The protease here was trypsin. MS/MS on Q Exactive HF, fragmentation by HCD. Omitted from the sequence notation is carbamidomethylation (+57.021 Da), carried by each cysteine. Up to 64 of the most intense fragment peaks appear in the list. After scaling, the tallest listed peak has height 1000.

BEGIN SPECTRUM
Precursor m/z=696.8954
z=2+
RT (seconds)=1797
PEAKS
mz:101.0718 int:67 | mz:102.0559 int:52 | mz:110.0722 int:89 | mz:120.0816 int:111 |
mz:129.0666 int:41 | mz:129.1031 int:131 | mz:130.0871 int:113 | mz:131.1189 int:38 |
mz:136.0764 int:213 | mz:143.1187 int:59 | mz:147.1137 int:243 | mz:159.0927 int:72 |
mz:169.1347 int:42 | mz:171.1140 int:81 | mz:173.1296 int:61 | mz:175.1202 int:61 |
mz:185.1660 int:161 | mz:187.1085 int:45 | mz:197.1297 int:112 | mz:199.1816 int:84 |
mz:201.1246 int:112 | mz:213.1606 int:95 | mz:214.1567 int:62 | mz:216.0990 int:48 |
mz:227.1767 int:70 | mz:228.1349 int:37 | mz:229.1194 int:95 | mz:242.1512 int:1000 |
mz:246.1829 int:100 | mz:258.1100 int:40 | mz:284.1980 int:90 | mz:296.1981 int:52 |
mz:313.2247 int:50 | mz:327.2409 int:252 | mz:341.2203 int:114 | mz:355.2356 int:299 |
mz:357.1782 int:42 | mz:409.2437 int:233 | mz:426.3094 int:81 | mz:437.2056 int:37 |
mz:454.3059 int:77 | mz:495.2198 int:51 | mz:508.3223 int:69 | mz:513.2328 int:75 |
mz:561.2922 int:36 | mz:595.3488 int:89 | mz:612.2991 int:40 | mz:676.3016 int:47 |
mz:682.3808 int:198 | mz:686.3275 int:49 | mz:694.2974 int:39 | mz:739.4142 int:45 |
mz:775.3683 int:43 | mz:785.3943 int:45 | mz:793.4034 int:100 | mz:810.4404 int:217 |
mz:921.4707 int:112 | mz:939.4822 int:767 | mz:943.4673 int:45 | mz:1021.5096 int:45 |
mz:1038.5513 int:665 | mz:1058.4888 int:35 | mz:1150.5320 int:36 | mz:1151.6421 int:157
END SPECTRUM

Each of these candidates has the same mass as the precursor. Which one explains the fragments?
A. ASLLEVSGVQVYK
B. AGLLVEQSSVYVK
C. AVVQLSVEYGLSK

B, which is AGLLVEQSSVYVK.

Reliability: confident
Annotated peaks: 147.11 (y(1)+); 246.18 (y(2)+); 409.24 (y(3)+); 595.35 (y(5)+); 682.38 (y(6)+); 810.44 (y(7)+); 939.48 (y(8)+); 1038.55 (y(9)+); 1151.64 (y(10)+); 129.07 (b(2)+); 242.15 (b(3)+); 355.24 (b(4)+); 454.31 (b(5)+); 129.10 (y(1)-H2O+); 130.09 (y(1)-NH3+); 921.47 (y(8)-H2O+); 101.07 (a(2)+); 214.16 (a(3)+); 327.24 (a(4)+); 426.31 (a(5)+); 143.12 (int GL-CO); 171.11 (int GL); 185.17 (int LV-CO); 187.11 (int SV); 199.18 (int LL-CO); 201.12 (int VE-CO); 213.16 (int LV); 216.10 (int QS); 227.18 (int LL); 229.12 (int VE); 258.11 (int EQ); 284.20 (int GLL); 357.18 (int VEQ); 437.21 (int SSVY); 102.06 (imm E); 136.08 (imm Y)